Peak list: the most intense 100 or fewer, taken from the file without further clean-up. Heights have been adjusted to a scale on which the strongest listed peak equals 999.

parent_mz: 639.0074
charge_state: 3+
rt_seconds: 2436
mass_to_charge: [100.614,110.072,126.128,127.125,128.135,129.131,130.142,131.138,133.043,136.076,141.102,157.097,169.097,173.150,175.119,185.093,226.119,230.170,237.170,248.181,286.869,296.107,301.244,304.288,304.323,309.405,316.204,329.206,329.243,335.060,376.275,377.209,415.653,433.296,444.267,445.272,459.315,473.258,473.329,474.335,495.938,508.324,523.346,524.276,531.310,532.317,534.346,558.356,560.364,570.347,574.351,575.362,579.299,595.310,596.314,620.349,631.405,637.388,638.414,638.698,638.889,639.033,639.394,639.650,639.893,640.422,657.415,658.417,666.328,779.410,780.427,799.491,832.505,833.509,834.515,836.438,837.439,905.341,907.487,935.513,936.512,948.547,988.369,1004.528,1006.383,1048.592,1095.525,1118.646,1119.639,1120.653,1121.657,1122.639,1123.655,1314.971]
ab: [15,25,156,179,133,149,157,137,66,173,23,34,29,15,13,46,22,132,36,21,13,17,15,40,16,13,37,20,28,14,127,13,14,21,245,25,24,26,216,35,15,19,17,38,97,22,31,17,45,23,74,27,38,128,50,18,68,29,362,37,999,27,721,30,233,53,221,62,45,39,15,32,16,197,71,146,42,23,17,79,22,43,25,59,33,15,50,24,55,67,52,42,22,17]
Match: [TMT6plex]-AYDSLGVC[Carbamidomethyl]YPSPK[TMT6plex] (confident, 99%)
Theoretical neutral mass: 1913.9963 Da
Precursor mass error: +2.1 ppm
Intensity explained: 34%
Cleavages seen: 10 of 12
Protein match: Cilia- and flagella-associated protein 300 (Cfap300, Q68FQ4)
Measured neutral mass: 1914.000 Da
Matched peaks: 657.415 is y_4 | 473.329 is y_2 | 127.125 is reporter ion | 136.076 is imm. Y | 130.142 is reporter ion | 126.128 is reporter ion | 129.131 is reporter ion | 836.438 is b_6 | 131.138 is reporter ion | 128.135 is reporter ion | 230.170 is whole tag | 376.275 is y_1 | 935.513 is b_7 | 133.043 is imm. C(cam) | 658.417 is y_4 isotope | 1095.525 is b_8 | 560.364 is y_3 | 666.328 is b_4 | 837.439 is b_6 isotope | 779.410 is b_5 | 579.299 is b_3 | 237.170 is y_2^2+ | 474.335 is y_2 isotope | 936.512 is b_7 isotope | 329.206 is y_4^2+

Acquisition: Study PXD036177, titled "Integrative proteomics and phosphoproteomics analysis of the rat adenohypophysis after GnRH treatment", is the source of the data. Sample organism: Rattus norvegicus. Sample details: material: adenohypophysis; multiplexed conditions: negative control and GnRH (gonadorelin) treated. Protein digestion was performed with trypsin. Which instrument and fragmentation? Q Exactive HF and HCD.